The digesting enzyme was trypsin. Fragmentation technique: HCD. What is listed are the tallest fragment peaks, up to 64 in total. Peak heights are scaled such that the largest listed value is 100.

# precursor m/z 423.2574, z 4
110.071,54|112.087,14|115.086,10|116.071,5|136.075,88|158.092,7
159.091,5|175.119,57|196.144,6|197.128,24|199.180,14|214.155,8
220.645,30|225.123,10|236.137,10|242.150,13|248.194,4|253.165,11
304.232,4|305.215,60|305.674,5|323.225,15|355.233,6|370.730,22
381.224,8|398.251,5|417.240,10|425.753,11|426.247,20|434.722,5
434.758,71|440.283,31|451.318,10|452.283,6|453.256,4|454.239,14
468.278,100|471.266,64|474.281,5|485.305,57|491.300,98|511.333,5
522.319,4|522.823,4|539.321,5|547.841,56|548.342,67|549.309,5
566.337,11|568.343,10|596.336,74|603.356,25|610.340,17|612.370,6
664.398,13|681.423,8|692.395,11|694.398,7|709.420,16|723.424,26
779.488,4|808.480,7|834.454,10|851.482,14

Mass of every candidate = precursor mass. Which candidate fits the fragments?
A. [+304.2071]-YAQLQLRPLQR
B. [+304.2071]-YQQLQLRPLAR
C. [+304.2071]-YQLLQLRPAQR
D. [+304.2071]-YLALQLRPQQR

The answer is C.

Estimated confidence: 99%
Annotation: 112.087 -> R-NH3 immonium, 136.075 -> Y immonium, 158.092 -> y1-NH3, 175.119 -> y1, 214.155 -> QL-CO internal, 236.137 -> y4²⁺, 242.150 -> QL internal, 305.215 -> whole tag, 305.674 -> y5-NH3²⁺, 355.233 -> QLL internal, 370.730 -> y6²⁺, 398.251 -> QLR internal, 426.247 -> y7-NH3²⁺, 434.758 -> y7²⁺, 440.283 -> a1, 453.256 -> y4-H2O, 454.239 -> y4-NH3, 468.278 -> b1, 471.266 -> y4, 491.300 -> y8²⁺, 511.333 -> LQLR internal, 547.841 -> y9²⁺, 548.342 -> y9²⁺ M+1, 568.343 -> a2, 596.336 -> b2, 603.356 -> y10-NH3²⁺, 610.340 -> y5-NH3, 681.423 -> a3, 692.395 -> b3-NH3, 709.420 -> b3, 723.424 -> y6-NH3, 851.482 -> y7-NH3